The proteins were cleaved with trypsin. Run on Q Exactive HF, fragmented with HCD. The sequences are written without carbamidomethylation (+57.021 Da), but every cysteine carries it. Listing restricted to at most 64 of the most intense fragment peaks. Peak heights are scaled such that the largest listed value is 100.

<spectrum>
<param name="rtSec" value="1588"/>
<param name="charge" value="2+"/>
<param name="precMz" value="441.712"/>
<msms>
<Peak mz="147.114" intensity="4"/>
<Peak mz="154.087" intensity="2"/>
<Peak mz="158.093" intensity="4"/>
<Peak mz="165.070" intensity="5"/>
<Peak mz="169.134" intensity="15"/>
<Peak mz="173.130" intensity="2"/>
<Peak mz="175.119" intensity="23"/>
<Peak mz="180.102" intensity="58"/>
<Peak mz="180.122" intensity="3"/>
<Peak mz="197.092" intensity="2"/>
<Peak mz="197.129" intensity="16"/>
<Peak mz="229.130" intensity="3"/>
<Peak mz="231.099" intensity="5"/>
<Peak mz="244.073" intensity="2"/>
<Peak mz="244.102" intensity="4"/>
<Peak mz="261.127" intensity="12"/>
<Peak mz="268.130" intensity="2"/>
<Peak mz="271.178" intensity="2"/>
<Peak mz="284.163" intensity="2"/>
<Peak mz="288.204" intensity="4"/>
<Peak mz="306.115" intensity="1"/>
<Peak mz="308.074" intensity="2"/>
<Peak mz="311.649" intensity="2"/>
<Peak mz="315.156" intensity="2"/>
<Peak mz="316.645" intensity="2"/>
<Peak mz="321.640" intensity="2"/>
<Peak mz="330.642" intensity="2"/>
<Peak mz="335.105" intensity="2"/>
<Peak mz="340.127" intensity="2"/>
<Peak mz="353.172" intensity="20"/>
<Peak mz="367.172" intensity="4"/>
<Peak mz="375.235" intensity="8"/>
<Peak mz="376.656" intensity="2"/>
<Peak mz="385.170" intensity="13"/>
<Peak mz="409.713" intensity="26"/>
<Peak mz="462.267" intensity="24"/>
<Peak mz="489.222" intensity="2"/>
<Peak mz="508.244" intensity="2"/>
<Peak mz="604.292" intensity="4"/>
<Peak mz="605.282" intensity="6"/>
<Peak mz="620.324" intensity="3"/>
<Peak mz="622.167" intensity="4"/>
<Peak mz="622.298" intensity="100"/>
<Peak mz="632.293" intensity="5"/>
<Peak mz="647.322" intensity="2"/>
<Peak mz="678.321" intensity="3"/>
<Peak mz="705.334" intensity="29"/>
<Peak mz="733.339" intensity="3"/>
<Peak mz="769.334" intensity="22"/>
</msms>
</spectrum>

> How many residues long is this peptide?
Its length is 7 residues.

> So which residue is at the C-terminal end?
R, that is, arginine.

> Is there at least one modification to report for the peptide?
Yes, the peptide carries oxidation on M2.

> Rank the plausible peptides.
{"LM[Oxidation]CSSLR": 0.99}

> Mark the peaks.
y1 at 175.12; y2 at 288.20; y3 at 375.24; y4 at 462.27; y5 at 622.30; y5(2+) at 311.65; y6 at 769.33; y6(2+) at 385.17; b2 at 261.13; y1-17 at 158.09; y2-17 at 271.18; y5-18 at 604.29; y6-64 at 705.33; y6-64(2+) at 353.17; y6-17(2+) at 376.66; b2-64 at 197.13; prec-64(2+) at 409.71; internal-M[Oxidation]C at 308.07; internal-CSS at 335.11

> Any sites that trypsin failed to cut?
No missed cleavages.

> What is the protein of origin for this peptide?
Coagulation factor XIII B chain (F13b, Q07968), residues 212 to 218.